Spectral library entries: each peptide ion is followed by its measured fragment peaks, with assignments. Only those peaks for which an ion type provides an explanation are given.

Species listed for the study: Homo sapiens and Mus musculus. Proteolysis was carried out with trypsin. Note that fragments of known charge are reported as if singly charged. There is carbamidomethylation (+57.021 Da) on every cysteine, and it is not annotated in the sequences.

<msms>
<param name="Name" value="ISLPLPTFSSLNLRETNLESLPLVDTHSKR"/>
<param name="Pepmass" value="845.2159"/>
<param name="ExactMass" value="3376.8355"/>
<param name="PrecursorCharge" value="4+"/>
<mz>120.081 171.113 173.128 175.118 183.112 183.148 199.107 201.123 211.143 296.196 298.173 314.206 324.227 393.247 411.259 496.350 506.331 524.345 583.332 628.352 743.376 837.118 842.443 955.533 1052.579 1088.914 1252.705 1995.046 2222.196 2422.294 2509.322 2656.394 2757.449 2758.439 2836.474 2967.584 3046.644 3064.648 3177.703 3264.767</mz>
<i>2 1 4 2 4 19 2 8 17 17 1 1 3 3 5 2 2 2 2 4 3 2 3 1 53 1 3 7 1 3 6 19 2 5 8 21 3 100 40 3</i>
<label>"immonium F" "internal PT-28" "a2" "y1" "b2-18" "internal LP-28" "internal PT" "b2" "internal LP" "b3-18" "internal SLP" "b3" "internal LPL" "b4-18" "b4" "a5" "b5-18" "b5" "y10^2" "y5" "y6" "y22^3" "y7" "y8" "y9" "y29^3" "y11" "y17" "y19" "y21" "y22" "y23" "y24" "y24 isotope" "y25-18" "y26" "y27-18" "y27" "y28" "y29"</label>
</msms>
Conf.: near certain